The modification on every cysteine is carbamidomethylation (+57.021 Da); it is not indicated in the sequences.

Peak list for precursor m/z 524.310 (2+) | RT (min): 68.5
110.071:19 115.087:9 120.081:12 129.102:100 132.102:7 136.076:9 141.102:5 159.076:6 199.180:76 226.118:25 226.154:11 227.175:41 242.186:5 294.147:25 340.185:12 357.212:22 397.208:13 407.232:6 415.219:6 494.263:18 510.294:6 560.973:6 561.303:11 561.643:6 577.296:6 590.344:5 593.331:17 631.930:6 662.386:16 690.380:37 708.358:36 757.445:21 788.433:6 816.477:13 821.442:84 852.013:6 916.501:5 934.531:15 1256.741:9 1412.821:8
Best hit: LLLDVSIKM[Oxidation] (secure)
PTMs: oxidation on M9
Chemical formula: C47H86N10O14S
Explained intensity: 47%
Bond coverage: 7 of 8
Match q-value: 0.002
Protein: Aryl hydrocarbon receptor repressor (AHRR, A9YTQ3)
Location: 531-539
Measured neutral mass: 1046.605 Da
Peak annotations: 199.18 is a2 | 227.18 is b2 | 242.19 is int(IK) | 294.15 is y2 | 407.23 is y3 | 415.22 is int(LDVS) | 494.26 is y4 | 593.33 is y5 | 708.36 is y6 | 757.45 is y7-64 | 821.44 is y7 | 934.53 is y8

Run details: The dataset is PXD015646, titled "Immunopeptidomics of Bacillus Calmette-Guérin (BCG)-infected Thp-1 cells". PMA-differentiated THP-1 cells infected with BCG-GFP; lysis, immunoprecipitation with W6/32 (HLA class I), acid elution, RP-HPLC cleanup into two pooled fractions (odd/even); nanoLC-MS/MS on Orbitrap Fusion Lumos, HCD, searched with no enzyme specificity. Sample conditions: organism: Homo sapiens infected with Mycobacterium bovis BCG; strain: THP-1; material: macrophage-like cells (PMA-differentiated); treatment: infection with BCG-GFP; extract: HLA class I-bound peptides (W6/32 immunoprecipitation); fraction: pooled even HPLC fractions. The workflow contained no protease digestion step. The mass spectrometer used for acquisition was Orbitrap Fusion Lumos.